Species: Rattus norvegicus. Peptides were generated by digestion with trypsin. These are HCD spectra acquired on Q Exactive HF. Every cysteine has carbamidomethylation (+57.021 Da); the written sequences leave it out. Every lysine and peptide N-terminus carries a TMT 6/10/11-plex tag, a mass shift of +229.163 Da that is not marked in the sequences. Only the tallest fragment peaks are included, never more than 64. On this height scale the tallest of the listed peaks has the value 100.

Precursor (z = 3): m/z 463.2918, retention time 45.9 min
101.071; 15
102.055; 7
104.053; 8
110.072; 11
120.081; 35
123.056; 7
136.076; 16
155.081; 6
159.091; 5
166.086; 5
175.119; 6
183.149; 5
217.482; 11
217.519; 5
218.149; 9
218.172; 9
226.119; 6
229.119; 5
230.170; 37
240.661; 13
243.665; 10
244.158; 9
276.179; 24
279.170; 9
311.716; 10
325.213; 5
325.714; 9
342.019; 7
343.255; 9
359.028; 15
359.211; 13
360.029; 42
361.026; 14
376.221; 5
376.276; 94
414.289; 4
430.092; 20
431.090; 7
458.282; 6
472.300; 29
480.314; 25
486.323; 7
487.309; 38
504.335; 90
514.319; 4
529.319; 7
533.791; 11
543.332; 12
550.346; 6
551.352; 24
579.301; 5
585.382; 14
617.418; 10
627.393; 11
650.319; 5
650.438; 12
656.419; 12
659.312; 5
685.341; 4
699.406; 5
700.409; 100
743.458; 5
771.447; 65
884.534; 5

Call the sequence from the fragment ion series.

With m/z 463.2918 and charge 3+, the precursor has a neutral mass of 1386.854 Da.

y series | from C-terminus | start H2O + H+ (19.018):
y1 376.276: +357.258 = K(+229.16)
y2 504.335: +128.059 = Q
y3 617.418: +113.083 = L/I
Difference between MH+ and the last y ion: 770.44 = an unresolved gap

b ions, from the N-terminus, starting at a proton (1.007):
b1 359.211: +358.204 = E with the terminal +229.16
b2 472.300: +113.089 = L/I
b3 585.382: +113.082 = L/I
b4 700.409: +115.027 = D
b5 771.447: +71.038 = A
b6 884.534: +113.087 = L/I
From the final b ion to the whole peptide (MH+ minus water): 485.32 = possibly K(+229.16) + Q

The peptide comes out as EILDALQK, calculated mass 1386.849 Da. Caveat: nothing in these steps tells L from I.

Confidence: near certain, 99%
Fragment assignments: 376.28 (y1), 504.34 (y2), 617.42 (y3), 359.21 (b1), 472.30 (b2), 585.38 (b3), 700.41 (b4), 771.45 (b5), 884.53 (b6), 486.32 (y2-H2O), 487.31 (y2-NH3), 244.16 (y2-NH3^2), 229.12 (internal LD), 101.07 (Imm-Q), 102.06 (Imm-E), 230.17 (tag ion)